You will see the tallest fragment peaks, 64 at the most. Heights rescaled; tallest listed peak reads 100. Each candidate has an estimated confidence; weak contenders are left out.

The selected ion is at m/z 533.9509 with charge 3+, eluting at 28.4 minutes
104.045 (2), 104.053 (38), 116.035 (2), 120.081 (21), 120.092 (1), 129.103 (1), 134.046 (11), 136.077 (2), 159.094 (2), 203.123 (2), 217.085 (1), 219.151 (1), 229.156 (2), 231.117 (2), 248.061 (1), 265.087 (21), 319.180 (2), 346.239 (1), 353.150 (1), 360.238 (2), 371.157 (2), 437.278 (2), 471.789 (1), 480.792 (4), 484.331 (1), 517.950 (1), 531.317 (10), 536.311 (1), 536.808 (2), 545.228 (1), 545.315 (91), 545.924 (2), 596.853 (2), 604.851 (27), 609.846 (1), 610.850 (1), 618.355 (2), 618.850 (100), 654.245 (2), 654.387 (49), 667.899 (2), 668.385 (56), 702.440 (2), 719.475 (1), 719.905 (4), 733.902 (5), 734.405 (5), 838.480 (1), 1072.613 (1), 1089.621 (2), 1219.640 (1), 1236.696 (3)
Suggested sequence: RRPVPIPGSEFVMD - confident, 99%
Matched intensity: 75%; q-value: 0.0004; Measured neutral mass: 1598.831 Da
Annotation:
| m/z | ion |
|---|---|
| 104.053 | immonium M |
| 116.035 | y1-H2O |
| 120.081 | immonium F |
| 134.046 | y1 |
| 203.123 | internal-VM-CO |
| 217.085 | internal-SE |
| 231.117 | internal-VM |
| 265.087 | y2 |
| 360.238 | b6^2 |
| 371.157 | internal-PGSE |
| 437.278 | b8^2 |
| 471.789 | b9-H2O^2 |
| 480.792 | b9^2 |
| 536.311 | b10-H2O^2 |
| 536.808 | b10-NH3^2 |
| 545.315 | b10^2 |
| 609.846 | b11-H2O^2 |
| 618.850 | b11^2 |
| 668.385 | b12^2 |
| 702.440 | b6-NH3 |
| 719.475 | b6 |
| 733.902 | b13^2 |
| 734.405 | b13^2 iso1 |
| 1089.621 | b10 |
| 1236.696 | b11 |

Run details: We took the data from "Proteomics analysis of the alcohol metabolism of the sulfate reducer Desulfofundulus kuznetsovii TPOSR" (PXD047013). Material from Desulfofundulus sp. TPOSR was analysed. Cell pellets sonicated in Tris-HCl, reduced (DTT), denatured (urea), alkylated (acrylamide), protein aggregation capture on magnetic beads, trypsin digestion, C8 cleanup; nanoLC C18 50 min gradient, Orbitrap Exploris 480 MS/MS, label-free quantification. Experimental condition: strain: TPOSR (DSM 110707); genome: GCF_011393055.1; material: cells; treatment: methanol (20 mM) as electron donor; time: mid-exponential phase. For digestion, trypsin was used. Peptides were fragmented with HCD and the spectra were recorded on Orbitrap Exploris 480.